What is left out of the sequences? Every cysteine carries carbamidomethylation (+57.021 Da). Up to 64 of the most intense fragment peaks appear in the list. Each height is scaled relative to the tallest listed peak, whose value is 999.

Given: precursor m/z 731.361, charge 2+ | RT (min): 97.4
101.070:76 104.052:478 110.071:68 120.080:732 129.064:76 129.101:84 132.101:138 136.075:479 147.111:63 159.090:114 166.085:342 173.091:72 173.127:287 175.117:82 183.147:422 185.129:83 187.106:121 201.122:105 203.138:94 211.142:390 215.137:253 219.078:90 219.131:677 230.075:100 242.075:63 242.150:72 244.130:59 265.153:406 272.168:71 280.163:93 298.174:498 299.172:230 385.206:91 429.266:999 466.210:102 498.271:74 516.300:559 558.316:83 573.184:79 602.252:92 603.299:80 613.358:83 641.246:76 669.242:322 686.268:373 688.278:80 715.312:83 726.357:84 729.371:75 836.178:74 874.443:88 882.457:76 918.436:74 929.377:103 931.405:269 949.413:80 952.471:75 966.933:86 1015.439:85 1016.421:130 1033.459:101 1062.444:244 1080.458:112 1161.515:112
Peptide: NDNDNIFLSPLSI 99%
Mods: none
Elemental formula: C64H100N16O23
Bond coverage: 7 of 12
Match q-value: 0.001
Neutral mass: 1460.707 Da
Termini: one end was not made by the enzyme
Residues the ladder does not order: N1-D2, N3-N5, F7-L8, P10-L11
Annotation: 120.08 -> F immonium; 132.10 -> y1; 201.12 -> y2-H2O; 219.13 -> y2; 230.08 -> b2; 280.16 -> LSP-H2O internal; 298.17 -> LSP internal; 385.21 -> SPLS internal; 429.27 -> y4; 516.30 -> y5; 573.18 -> b5; 669.24 -> b6-NH3; 686.27 -> b6; 1015.44 -> b9-H2O; 1016.42 -> b9-NH3

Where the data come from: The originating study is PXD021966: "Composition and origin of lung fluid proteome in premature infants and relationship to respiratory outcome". Sample: Homo sapiens. Recorded for this sample: material: tracheal aspirate; clinical group: intubated premature infant with lung injury. The sample was digested using trypsin. The mass spectrometer used was Q Exactive, with HCD as the fragmentation method.